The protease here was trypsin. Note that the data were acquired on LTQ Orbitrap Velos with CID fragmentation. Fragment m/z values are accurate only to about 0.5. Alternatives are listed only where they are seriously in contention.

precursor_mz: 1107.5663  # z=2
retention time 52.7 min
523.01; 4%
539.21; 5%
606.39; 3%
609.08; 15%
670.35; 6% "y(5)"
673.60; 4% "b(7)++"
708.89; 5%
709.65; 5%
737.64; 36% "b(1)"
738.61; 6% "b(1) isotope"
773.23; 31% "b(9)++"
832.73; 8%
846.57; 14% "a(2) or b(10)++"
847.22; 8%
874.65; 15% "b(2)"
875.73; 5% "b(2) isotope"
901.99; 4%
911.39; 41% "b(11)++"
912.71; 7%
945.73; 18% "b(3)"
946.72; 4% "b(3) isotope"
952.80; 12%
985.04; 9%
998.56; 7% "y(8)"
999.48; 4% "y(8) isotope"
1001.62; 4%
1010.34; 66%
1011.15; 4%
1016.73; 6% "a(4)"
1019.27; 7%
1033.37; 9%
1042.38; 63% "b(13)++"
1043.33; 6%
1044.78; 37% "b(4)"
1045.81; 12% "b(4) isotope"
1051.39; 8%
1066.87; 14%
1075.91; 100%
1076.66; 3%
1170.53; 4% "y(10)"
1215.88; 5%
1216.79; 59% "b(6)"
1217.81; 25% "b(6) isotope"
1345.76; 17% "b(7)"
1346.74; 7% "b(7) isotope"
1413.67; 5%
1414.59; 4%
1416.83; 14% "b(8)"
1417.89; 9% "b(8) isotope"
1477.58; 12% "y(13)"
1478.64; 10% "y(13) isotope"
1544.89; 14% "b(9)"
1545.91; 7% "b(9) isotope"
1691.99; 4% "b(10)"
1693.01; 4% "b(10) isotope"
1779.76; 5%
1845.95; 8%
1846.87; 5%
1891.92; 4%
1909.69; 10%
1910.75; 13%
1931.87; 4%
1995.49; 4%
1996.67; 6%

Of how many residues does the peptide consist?
Its length is 14 residues.

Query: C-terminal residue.
L/I, leucine or isoleucine.

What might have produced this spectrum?
[+304.2054]-K[+304.2054]HAVGDEAQFEM[+15.9949]DI (high, 99%)

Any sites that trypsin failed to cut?
1 (after K1).

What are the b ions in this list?
b1, b2, b3, b4, b6, b7, b8, b9, b10, b11 and b13.